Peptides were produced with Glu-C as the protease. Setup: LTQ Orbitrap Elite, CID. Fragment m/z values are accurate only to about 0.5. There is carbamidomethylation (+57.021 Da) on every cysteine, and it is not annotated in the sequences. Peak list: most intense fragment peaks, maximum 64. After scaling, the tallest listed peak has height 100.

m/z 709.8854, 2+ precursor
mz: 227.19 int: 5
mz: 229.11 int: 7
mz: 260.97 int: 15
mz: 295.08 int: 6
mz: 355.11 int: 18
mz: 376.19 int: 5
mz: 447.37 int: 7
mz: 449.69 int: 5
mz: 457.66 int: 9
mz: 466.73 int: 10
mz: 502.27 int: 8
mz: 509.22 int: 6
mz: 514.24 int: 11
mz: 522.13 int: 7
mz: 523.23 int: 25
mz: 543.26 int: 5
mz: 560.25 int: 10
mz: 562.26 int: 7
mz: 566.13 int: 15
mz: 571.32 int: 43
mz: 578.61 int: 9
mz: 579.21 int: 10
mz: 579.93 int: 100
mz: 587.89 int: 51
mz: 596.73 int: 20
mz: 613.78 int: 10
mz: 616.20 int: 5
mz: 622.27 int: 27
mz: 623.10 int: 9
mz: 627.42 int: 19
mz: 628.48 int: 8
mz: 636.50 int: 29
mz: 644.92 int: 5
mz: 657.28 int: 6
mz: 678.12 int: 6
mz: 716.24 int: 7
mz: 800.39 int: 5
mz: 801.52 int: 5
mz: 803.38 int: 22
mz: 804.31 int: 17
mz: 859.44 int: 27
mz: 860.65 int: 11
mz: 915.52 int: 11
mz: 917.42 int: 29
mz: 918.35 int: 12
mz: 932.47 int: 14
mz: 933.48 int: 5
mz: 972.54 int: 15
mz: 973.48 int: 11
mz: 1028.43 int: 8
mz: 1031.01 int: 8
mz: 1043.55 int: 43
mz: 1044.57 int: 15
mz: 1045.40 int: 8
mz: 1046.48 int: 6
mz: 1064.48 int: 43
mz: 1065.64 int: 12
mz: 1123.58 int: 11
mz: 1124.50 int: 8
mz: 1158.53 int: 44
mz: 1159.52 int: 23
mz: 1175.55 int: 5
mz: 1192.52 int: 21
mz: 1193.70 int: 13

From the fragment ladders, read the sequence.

Precursor neutral mass is 1417.756 Da (m/z 709.8854, charge state 2+).

With water plus a proton (19.018) as the starting point, the y ladder from the C-terminus reads:
y2 260.97: +241.95 = maybe E + L/I, or K/Q + N; order not shown
y3 376.19: +115.22 = D
y5 560.25: +184.06 = maybe A + L/I, or P + S; order not shown
y6 716.24: +155.99 = R
y7 803.38: +87.14 = S
y8 917.42: +114.04 = N
y9 1064.48: +147.06 = F
y10 1192.52: +128.04 = K/Q
From the last y ion up to MH+: 226.24 = maybe E + P, or L/I + L/I; order not shown

b ions read from the N-terminal end; the starting point is a proton (1.007):
b2 227.19: +226.18 = maybe E + P, or L/I + L/I; order not shown
b3 355.11: +127.92 = K/Q
b4 502.27: +147.16 = F
b5 616.20: +113.93 = N
b7 859.44: +243.24 = maybe D + K/Q, or E + N, or G + W, or R + S; order not shown
b8 972.54: +113.10 = L/I
b9 1043.55: +71.01 = A
b10 1158.53: +114.98 = D
Last b ion to MH+ minus water: 242.22 = maybe E + L/I, or K/Q + N; order not shown

Putting the steps together: [226.18 Da](K/Q)FNSRLAD[241.95 Da]. This is not a full sequence. I and L are not distinguished.

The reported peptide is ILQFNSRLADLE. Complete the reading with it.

226.18 Da is IL, whose residues add up to 226.168.
241.95 Da is LE, whose residues add up to 242.127.
Peptide mass: 1417.757 Da (calculated).

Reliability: confident
Labelled peaks: 227.19 (b2+), 260.97 (y2+), 355.11 (b3+), 376.19 (y3+), 502.27 (b4+), 543.26 (y5-NH3+), 560.25 (y5+), 579.93 (b10++), 587.89 (y10-H2O++), 596.73 (y10++), 616.20 (b5+), 636.50 (b11++), 716.24 (y6+), 803.38 (y7+), 859.44 (b7+), 917.42 (y8+), 918.35 (y8+ iso1), 972.54 (b8+), 973.48 (b8+ iso1), 1043.55 (b9+), 1044.57 (b9+ iso1), 1064.48 (y9+), 1065.64 (y9+ iso1), 1158.53 (b10+), 1159.52 (b10+ iso1), 1175.55 (y10-NH3+), 1192.52 (y10+), 1193.70 (y10+ iso1)